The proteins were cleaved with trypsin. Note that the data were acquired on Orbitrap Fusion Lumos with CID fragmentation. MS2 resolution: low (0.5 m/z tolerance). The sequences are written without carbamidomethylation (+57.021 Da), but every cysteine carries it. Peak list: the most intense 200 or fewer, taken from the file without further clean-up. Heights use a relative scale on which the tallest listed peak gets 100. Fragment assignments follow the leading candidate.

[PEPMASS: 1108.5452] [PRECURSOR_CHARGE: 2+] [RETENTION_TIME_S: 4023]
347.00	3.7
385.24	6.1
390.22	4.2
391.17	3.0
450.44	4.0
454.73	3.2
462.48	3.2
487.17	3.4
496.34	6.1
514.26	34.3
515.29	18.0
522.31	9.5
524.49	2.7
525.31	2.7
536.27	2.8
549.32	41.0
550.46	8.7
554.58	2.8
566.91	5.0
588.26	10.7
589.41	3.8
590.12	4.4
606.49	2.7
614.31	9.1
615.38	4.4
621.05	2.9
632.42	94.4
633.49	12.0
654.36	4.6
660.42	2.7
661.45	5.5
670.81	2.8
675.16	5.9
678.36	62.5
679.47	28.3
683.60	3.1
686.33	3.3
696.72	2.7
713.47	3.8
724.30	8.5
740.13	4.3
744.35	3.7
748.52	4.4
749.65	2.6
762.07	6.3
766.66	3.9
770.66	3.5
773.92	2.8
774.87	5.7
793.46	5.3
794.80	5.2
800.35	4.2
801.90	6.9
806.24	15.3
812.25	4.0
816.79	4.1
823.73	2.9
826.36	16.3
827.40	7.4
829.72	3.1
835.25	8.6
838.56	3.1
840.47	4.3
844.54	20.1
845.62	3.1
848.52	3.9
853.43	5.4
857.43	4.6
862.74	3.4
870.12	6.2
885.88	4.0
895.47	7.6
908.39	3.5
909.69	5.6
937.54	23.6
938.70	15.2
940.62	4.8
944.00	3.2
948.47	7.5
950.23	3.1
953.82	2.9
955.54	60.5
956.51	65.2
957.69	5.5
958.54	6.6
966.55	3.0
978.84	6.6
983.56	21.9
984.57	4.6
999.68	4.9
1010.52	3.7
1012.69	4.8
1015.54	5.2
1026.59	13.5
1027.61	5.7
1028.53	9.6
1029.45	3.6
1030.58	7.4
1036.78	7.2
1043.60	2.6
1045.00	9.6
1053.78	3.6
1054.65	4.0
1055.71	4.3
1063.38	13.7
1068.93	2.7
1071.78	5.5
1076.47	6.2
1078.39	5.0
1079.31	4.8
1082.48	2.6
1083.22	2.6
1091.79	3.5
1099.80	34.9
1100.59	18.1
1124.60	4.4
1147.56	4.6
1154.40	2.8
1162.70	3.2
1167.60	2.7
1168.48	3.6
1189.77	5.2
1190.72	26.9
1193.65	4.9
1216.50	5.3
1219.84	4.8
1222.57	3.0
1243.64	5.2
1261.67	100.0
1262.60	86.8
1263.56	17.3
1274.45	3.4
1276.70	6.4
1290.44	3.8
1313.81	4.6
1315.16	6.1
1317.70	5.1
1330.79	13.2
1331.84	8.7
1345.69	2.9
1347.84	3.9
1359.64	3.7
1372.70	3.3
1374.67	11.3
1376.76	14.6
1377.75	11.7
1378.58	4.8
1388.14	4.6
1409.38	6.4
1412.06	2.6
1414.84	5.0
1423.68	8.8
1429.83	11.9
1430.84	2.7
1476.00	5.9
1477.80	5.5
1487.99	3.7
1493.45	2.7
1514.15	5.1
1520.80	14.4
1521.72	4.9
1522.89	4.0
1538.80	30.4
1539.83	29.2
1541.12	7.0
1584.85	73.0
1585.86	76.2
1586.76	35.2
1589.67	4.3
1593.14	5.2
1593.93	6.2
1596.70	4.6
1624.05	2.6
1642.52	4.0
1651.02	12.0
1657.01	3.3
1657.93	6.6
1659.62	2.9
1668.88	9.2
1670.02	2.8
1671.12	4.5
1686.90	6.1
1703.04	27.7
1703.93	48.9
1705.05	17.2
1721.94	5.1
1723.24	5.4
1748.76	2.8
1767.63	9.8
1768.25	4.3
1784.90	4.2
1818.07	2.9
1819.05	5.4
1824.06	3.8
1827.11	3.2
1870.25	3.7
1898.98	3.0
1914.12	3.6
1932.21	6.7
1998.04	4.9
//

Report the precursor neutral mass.
The m/z less the proton mass (1.00728), all multiplied by 2, is 2215.076 Da.

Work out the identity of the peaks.
450.44 is y4+, 549.32 is y5+ +V, 678.36 is y6+ +E, 793.46 is y7+ +D, 940.62 is y8+ +F, 1190.72 is y10+ +YS, 1261.67 is y11+ +A, 1376.76 is y12+ +D, 1703.04 is y15+ +NLV, 514.26 is b4+, 840.47 is b7+ +NLV, 955.54 is b8+ +D, 1026.59 is b9+ +A, 1189.77 is b10+ +Y, 1276.70 is b11+ +S, 1423.68 is b12+ +F, 1538.80 is b13+ +D, 660.42 is y6-H2O+, 1243.64 is y11-H2O+, 496.34 is b4-H2O+, 724.30 is b6-NH3+, 937.54 is b8-H2O+, 1520.80 is b13-H2O+, 713.47 is a6+, 1099.80 is parent-H2O++, 550.46 is y5+ iso1, 679.47 is y6+ iso1, 938.70 is b8-H2O+ iso1, 1262.60 is y11+ iso1, 1377.75 is y12+ iso1, 1539.83 is b13+ iso1

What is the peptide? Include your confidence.
ERIDNLVDAYSFDEVGAFR 90%

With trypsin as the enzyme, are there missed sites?
The enzyme failed to cut after R2, giving a count of 1.